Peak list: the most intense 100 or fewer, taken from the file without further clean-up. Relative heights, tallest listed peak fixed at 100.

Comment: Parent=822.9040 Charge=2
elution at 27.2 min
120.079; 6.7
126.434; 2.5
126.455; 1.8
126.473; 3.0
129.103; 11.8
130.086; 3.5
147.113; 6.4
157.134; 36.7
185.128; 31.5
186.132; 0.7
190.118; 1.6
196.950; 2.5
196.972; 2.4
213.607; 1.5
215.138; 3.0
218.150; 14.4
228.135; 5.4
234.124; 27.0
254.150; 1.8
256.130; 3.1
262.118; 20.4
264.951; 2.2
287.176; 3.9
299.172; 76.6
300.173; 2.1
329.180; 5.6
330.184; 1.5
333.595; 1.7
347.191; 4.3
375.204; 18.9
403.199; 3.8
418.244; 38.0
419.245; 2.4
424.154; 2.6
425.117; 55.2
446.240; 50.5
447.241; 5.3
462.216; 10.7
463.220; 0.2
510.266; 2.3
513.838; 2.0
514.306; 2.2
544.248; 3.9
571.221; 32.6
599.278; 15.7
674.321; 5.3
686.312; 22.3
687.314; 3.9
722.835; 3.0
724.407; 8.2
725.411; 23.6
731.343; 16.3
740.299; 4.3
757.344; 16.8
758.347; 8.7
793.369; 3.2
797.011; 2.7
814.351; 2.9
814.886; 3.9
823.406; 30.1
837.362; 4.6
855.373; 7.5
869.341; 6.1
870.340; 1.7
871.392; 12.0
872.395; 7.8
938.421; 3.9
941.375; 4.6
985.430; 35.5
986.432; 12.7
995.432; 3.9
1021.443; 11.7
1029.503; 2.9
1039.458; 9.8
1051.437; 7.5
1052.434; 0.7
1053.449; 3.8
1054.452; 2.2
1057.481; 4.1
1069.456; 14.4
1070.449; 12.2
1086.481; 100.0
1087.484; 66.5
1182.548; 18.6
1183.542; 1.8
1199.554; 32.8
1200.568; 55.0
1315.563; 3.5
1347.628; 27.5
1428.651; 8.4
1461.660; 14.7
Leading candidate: AINFITNNASHDEAK [99%]
Modified residues: none | Share of listed intensity explained: 64% | Cleavages seen: 13 of 14 | Protein: non-specific serine/threonine protein kinase (SMACR_05389, A0A8S8ZMU8) | Position in protein: 258-272 | Organism: Sordaria macrospora | Measured neutral mass: 1643.793 Da | Residues the ladder does not order: A1-I2
Peaks accounted for:
120.079,imm. F
129.103,y1-H2O
130.086,y1-NH3
147.113,y1
157.134,a2
185.128,b2
186.132,b2+i
215.138,internal IT
218.150,y2
228.135,internal IN
234.124,internal NF-CO
262.118,internal NF
299.172,b3
300.173,b3+i
329.180,y3-H2O
330.184,y3-H2O+i
347.191,y3
375.204,internal INF
418.244,a4
419.245,a4+i
446.240,b4
447.241,b4+i
462.216,y4
463.220,y4+i
599.278,y5
686.312,y6
687.314,y6+i
757.344,y7
758.347,y7+i
871.392,y8
872.395,y8+i
985.430,y9
986.432,y9+i
1029.503,b10-NH3
1069.456,y10-NH3
1086.481,y10
1087.484,y10+i
1182.548,y11-NH3
1183.542,y11-NH3+i
1199.554,y11

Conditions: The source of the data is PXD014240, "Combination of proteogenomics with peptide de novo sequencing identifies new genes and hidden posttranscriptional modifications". Origin (species): Sordaria macrospora. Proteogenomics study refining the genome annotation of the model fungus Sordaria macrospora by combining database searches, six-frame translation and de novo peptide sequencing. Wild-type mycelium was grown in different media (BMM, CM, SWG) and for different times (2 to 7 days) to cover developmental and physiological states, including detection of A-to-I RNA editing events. Sample details: strain: R19027 (wild type); genotype: wild type; genome: PRJNA391581; material: mycelium; time: 7 days; medium: BMM liquid medium; method: trypsin digestion, pH 8. Protease: trypsin.